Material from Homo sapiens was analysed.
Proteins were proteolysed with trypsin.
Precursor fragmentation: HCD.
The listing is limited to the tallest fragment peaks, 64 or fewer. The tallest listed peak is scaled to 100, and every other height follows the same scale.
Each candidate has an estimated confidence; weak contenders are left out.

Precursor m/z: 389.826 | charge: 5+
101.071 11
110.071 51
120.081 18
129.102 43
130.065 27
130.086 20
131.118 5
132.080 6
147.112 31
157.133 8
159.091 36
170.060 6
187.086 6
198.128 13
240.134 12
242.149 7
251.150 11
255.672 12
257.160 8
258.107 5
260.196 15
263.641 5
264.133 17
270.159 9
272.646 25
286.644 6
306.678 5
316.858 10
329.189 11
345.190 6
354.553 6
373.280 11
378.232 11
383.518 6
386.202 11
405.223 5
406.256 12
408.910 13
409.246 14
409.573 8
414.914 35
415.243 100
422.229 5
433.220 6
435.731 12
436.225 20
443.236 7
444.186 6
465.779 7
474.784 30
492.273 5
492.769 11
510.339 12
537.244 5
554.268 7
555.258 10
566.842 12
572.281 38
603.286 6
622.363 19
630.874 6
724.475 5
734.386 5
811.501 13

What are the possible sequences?
KQEWIQAIHSTIHLLK
ID confidence: 99%

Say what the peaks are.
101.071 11 Imm-Q
110.071 51 Imm-H
120.081 18 b2-H2O^2
129.102 43 y1-H2O
130.065 27 none
130.086 20 y1-NH3
131.118 5 none
132.080 6 none
147.112 31 y1
157.133 8 none
159.091 36 Imm-W
170.060 6 none
187.086 6 none
198.128 13 none
240.134 12 b2-NH3
242.149 7 int IQ
251.150 11 int IH
255.672 12 y4^2
257.160 8 b2
258.107 5 int QE
260.196 15 y2
263.641 5 none
264.133 17 none
270.159 9 none
272.646 25 none
286.644 6 b4^2
306.678 5 none
316.858 10 y8^3
329.189 11 none
345.190 6 none
354.553 6 y9^3
373.280 11 y3
378.232 11 y10^3
383.518 6 none
386.202 11 b3
405.223 5 none
406.256 12 y7^2
408.910 13 none
409.246 14 none
409.573 8 none
414.914 35 none
415.243 100 none
422.229 5 none
433.220 6 none
435.731 12 none
436.225 20 none
443.236 7 none
444.186 6 int QEW
465.779 7 y8-H2O^2
474.784 30 y8^2
492.273 5 none
492.769 11 none
510.339 12 y4
537.244 5 none
554.268 7 b4-H2O
555.258 10 b4-NH3
566.842 12 y10^2
572.281 38 b4
603.286 6 none
622.363 19 y11-NH3^2
630.874 6 y11^2
724.475 5 y6
734.386 5 none
811.501 13 y7

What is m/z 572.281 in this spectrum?
m/z 572.281 is due to b4, that is, the first 4 residues (KQEW), charge 1+.